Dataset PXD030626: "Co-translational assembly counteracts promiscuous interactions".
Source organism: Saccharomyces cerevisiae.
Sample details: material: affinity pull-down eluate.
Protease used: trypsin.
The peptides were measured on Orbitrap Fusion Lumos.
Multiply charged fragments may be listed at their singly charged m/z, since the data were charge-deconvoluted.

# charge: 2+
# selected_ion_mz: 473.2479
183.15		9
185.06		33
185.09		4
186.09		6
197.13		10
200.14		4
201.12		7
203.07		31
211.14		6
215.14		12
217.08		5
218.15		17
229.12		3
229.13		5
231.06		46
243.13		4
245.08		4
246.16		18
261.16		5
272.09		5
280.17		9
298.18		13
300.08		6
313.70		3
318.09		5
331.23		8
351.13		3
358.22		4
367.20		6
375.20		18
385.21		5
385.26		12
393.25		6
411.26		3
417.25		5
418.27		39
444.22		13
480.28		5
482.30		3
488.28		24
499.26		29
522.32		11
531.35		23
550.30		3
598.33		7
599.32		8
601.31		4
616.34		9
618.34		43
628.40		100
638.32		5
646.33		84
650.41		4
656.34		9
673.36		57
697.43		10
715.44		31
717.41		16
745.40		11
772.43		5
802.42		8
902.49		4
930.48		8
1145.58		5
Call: DDSPISIAK
How sure: 99%
Modifications: none | Formula: C40H68N10O16 | Calculated monoisotopic mass: 944.4815 Da | Share of listed intensity explained: 40% | Bonds covered: 6 of 8 | Measured neutral mass: 944.481 Da | Order not shown by the fragments: A8-K9
Assigned peaks: [(628.40, "y(6)+"), (231.06, "b(2)+"), (418.27, "y(4)+"), (203.07, "a(2)+"), (715.44, "y(7)+"), (531.35, "y(5)+"), (218.15, "y(2)+"), (298.18, "internal SPI"), (697.43, "y(7)-H2O+"), (280.17, "internal SPI-H2O"), (331.23, "y(3)+"), (201.12, "y(2)-NH3+"), (300.08, "b(3)-H2O+"), (385.21, "internal SPIS"), (318.09, "b(3)+"), (358.22, "y(7)++"), (200.14, "y(2)-H2O+"), (411.26, "internal PISI"), (482.30, "internal PISIA")]